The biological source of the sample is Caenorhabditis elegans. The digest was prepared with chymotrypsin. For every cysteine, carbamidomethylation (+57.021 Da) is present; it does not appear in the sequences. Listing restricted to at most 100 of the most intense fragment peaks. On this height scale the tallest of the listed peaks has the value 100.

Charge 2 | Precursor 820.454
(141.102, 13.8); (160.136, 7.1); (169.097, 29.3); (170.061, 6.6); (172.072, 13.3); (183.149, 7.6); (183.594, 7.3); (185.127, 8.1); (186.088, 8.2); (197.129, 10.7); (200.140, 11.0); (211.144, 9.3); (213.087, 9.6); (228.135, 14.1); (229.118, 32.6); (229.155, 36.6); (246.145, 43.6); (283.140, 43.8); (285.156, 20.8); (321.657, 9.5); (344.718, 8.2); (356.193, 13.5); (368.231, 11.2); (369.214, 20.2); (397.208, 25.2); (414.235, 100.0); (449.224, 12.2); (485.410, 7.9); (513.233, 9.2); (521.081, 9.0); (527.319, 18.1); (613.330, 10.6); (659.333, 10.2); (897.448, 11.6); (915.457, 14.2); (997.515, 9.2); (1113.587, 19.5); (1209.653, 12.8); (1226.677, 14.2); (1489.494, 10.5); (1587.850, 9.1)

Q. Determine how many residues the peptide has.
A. It contains 16 residues.

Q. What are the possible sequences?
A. GNLAKESNTVVLPANL (prob. 99%)

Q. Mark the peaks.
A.
- 141.102: PA-CO internal
- 169.097: PA internal
- 172.072: b2
- 183.149: LP-CO internal
- 185.127: LA internal
- 186.088: AN internal
- 200.140: AK internal
- 211.144: LP internal
- 228.135: y2-H2O
- 229.118: y2-NH3
- 246.145: y2
- 283.140: PAN internal
- 285.156: b3
- 356.193: b4
- 397.208: y4-NH3
- 414.235: y4
- 449.224: b9-H2O 2+
- 527.319: y5
- 613.330: b6
- 897.448: b9-H2O
- 915.457: b9
- 1113.587: b11
- 1209.653: b12-NH3
- 1226.677: b12

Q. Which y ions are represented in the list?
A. y2, y4 and y5.